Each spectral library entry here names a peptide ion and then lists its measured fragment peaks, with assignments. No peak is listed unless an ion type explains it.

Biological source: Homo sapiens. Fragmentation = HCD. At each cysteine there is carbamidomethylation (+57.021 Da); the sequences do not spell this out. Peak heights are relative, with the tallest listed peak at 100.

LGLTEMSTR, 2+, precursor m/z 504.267
143.119 8 <a2>
171.114 19 <b2>
175.120 8 <y1>
187.145 6 <int. LT-CO>
197.130 4 <int. LT-H2O>
203.104 6 <int. TE-CO>
215.140 12 <int. LT>
231.099 7 <int. TE>
284.200 5 <b3>
363.201 13 <y3>
367.236 4 <b4-H2O>
410.207 8 <y7-H2O²⁺>
438.719 10 <y8-H2O²⁺>
494.242 38 <y4>
605.278 4 <y5-H2O>
623.286 46 <y5>
706.321 4 <y6-H2O>
724.334 100 <y6>
837.419 19 <y7>
876.427 7 <y8-H2O>
894.441 60 <y8>
Confidence: near certain, 99%

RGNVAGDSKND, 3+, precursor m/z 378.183
101.072 1 <int. AG-CO>
129.066 1 <int. AG>
134.045 2 <y1>
145.060 1 <int. GD-CO>
173.056 3 <int. GD>
198.124 7 <int. SK-H2O>
214.128 1 <b2>
216.134 21 <int. SK>
248.088 4 <y2>
249.644 2 <b5²⁺>
289.624 1 <y5²⁺>
300.178 6 <a3>
311.144 1 <b3-NH3>
313.149 2 <int. DSK-H2O>
328.173 57 <b3>
331.161 1 <int. DSK>
359.155 1 <y3-NH3>
370.173 10 <b8-H2O²⁺>
376.184 6 <y3>
388.181 2 <int. GDSK>
399.246 51 <a4>
427.241 100 <b4>
445.205 1 <y4-H2O>
446.191 5 <y4-NH3>
463.214 14 <y4>
470.283 4 <a5>
498.275 7 <b5>
555.301 2 <b6>
561.220 1 <y5-NH3>
578.240 5 <y5>
617.249 4 <y6-H2O>
618.238 9 <y6-NH3>
635.263 26 <y6>
689.281 1 <y7-NH3>
706.303 3 <y7>
Confidence: near certain, 99%

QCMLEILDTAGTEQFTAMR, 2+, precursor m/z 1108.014
175.119 17 <y1>
243.134 10 <int. LE>
271.086 8 <b2-H2O>
272.070 17 <b2-NH3>
289.096 21 <b2>
306.159 4 <y2>
374.174 11 <int. MLE>
377.194 5 <y3>
402.125 6 <b3-H2O>
403.109 43 <b3-NH3>
405.163 10 <int. CML>
420.134 22 <b3>
478.243 10 <y4>
515.211 9 <b4-H2O>
516.194 33 <b4-NH3>
533.224 5 <b4>
625.313 12 <y5>
644.256 15 <b5-H2O>
645.236 31 <b5-NH3>
662.260 22 <b5>
753.369 11 <y6>
757.335 11 <b6-H2O>
758.324 14 <b6-NH3>
775.349 11 <b6>
882.418 5 <y7>
983.457 9 <y8>
985.454 5 <b8-H2O>
1040.480 57 <y9>
1099.011 26 <p-H2O²⁺>
1111.518 32 <y10>
1212.570 56 <y11>
1309.592 8 <y12-H2O>
1327.592 70 <y12>
1440.679 100 <y13>
1553.753 37 <y14>
1682.794 26 <y15>
1795.876 10 <y16>
Confidence: near certain, 99%

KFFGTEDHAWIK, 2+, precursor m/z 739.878
110.072 9 <immonium H>
120.081 18 <immonium F>
129.102 100 <y1-H2O>
130.086 10 <y1-NH3>
147.113 26 <y1>
159.092 18 <immonium W>
258.161 5 <b2-H2O>
259.146 5 <b2-NH3>
260.197 25 <y2>
276.171 12 <b2>
405.228 6 <b3-H2O>
441.215 6 <y7-NH3²⁺>
446.275 13 <y3>
453.216 11 <int. FFGT>
481.725 8 <b8²⁺>
517.243 19 <b9²⁺>
517.316 7 <y4>
602.289 9 <y10²⁺>
610.282 14 <b10²⁺>
654.375 14 <y5>
666.823 10 <b11²⁺>
730.865 8 <p-H2O²⁺>
731.362 11 <p-NH3²⁺>
825.377 8 <b7>
962.442 5 <b8>
999.492 5 <y8>
1033.472 8 <b9>
1056.510 18 <y9>
1203.579 28 <y10>
1219.551 7 <b10>
1350.645 15 <y11>
Confidence: near certain, 99%

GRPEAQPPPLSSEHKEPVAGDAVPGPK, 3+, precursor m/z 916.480
110.071 19 <immonium H>
129.102 16 <y1-H2O>
147.113 4 <y1>
197.102 6 <b2-NH3>
214.129 9 <b2>
226.154 4 <y2-H2O>
244.165 10 <y2>
301.186 9 <y3>
398.238 100 <y4>
497.308 2 <y5>
511.257 3 <b5>
568.342 8 <y6>
639.319 20 <b6>
701.378 3 <y14²⁺>
736.372 3 <b7>
740.392 5 <y8>
742.365 4 <b14²⁺>
806.413 41 <b15²⁺>
811.426 4 <y9>
861.918 19 <b16-H2O²⁺>
870.931 35 <b16²⁺>
910.464 10 <p-H2O³⁺>
1007.548 39 <y11>
1055.042 5 <y21²⁺>
1090.542 11 <b21²⁺>
1126.053 9 <b22²⁺>
1136.597 16 <y12>
1167.094 5 <b23-NH3²⁺>
1175.594 45 <b23²⁺>
1264.689 4 <y13>
1267.631 4 <y25²⁺>
1346.672 15 <b13>
Confidence: near certain, 99%

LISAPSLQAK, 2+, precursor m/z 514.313
129.102 4 <y1-H2O>
147.113 2 <y1>
185.093 2 <int. PS>
199.181 77 <a2>
201.124 2 <y2-NH3>
218.151 2 <y2>
227.176 22 <b2>
280.166 1 <int. PSL-H2O>
296.198 6 <b3-H2O>
298.177 2 <int. PSL>
314.208 6 <b3>
322.193 9 <y6²⁺>
328.200 3 <y3-H2O>
329.184 2 <y3-NH3>
346.210 6 <y3>
367.233 3 <b4-H2O>
426.236 8 <int. PSLQ>
459.292 3 <y4>
497.272 4 <int. PSLQA>
546.326 3 <y5>
625.369 2 <y6-H2O>
626.357 2 <y6-NH3>
643.379 52 <y6>
714.416 10 <y7>
801.448 100 <y8>
914.537 3 <y9>
Confidence: near certain, 99%